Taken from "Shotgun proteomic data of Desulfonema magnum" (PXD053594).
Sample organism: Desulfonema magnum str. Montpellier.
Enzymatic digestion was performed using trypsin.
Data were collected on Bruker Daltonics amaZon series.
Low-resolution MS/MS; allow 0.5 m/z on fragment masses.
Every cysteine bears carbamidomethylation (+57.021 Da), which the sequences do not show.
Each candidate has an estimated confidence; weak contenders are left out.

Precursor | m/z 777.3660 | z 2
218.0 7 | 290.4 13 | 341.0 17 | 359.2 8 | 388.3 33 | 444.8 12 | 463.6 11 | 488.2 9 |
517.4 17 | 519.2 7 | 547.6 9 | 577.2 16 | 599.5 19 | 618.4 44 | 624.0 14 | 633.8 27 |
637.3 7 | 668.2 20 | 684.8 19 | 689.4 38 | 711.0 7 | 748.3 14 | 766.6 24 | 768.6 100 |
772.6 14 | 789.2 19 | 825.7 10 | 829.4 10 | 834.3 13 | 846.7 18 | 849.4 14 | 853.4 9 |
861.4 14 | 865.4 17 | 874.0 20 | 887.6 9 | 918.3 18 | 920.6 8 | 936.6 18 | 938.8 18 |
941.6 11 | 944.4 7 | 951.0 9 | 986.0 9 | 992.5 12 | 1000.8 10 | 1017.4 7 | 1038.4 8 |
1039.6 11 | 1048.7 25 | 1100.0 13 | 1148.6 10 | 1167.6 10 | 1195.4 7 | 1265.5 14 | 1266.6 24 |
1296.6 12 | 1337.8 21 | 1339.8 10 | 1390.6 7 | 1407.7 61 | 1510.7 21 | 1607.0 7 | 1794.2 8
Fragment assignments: y2 = 218.0 | b4-18 = 341.0 | b4 = 359.2 | y4 = 388.3 | b5-18 = 488.2 | y5 = 517.4 | y6 = 618.4 | b6 = 637.3 | y7 = 689.4 | y14-18^2+ = 711.0 | b7-18 = 748.3 | b7 = 766.6 | precursor-18^2+ = 768.6 | b8 = 865.4 | b9-18 = 918.3 | b9 = 936.6 | y10 = 1048.7 | b11-18 = 1148.6 | y11 = 1195.4 | b12 = 1265.5 | y12 = 1296.6 | b14-17 = 1390.6 | b14 = 1407.7
Possible sequences:
* DAATFMEVATEVAAK | 0.99
PTMs: none; Formula: C67H108N16O24S; Precursor mass error: -17.3 ppm; Explained intensity: 49%; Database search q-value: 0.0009; Source protein: CoA-binding domain-containing protein (dnm_025880, A0A975GMD4); Location: 221-235; Residues whose order the peaks leave open: D1-A3